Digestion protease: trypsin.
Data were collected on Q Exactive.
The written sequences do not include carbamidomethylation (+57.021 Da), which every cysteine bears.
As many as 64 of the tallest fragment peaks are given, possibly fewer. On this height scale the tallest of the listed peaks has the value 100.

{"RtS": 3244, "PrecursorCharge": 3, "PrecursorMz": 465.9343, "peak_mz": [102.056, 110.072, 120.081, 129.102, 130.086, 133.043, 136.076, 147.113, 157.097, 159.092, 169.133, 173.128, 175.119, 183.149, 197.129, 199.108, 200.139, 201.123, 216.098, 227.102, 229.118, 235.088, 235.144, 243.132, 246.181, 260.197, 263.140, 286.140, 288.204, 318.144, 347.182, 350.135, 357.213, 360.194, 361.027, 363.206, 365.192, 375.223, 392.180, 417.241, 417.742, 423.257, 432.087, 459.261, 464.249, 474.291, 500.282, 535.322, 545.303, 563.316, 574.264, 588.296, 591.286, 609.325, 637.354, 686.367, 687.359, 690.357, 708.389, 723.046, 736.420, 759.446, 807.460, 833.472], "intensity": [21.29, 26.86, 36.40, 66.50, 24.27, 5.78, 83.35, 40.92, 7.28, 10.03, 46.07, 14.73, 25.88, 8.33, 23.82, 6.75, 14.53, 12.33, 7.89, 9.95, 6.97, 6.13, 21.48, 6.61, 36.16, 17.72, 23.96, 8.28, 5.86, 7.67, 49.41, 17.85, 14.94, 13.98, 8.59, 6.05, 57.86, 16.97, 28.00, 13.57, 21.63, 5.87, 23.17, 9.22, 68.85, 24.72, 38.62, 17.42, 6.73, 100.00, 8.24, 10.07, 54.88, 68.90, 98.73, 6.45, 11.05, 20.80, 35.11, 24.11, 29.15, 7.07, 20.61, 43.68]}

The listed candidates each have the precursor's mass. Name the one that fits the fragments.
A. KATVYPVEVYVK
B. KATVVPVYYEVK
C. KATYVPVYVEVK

C, that is, KATYVPVYVEVK. The b and y ion matches total 9 for A, 4 for B and 12 for C.

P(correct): 99%
Fragment ions:
| m/z | ion |
|---|---|
| 563.316 | b5 |
| 637.354 | y5 |
| 136.076 | immonium Y |
| 464.249 | b4 |
| 129.102 | y1-H2O |
| 833.472 | y7 |
| 147.113 | y1 |
| 246.181 | y2 |
| 736.420 | y6 |
| 392.180 | YVE internal |
| 474.291 | y4 |
| 130.086 | y1-NH3 |
| 102.056 | immonium E |
| 535.322 | a5 |
| 375.223 | y3 |
| 357.213 | y3-H2O |
| 200.139 | b2 |
| 417.241 | y7(2+) |
| 459.261 | YVPV internal |
| 759.446 | b7 |
| 545.303 | b5-H2O |
Further peaks fit a co-eluting peptide: HVQPEVVGEYIK [z=3] - y2 260.197, b3 365.192, y3 423.257, b5 591.286, y5 609.325, b6 690.357, y6 708.389, y7 807.460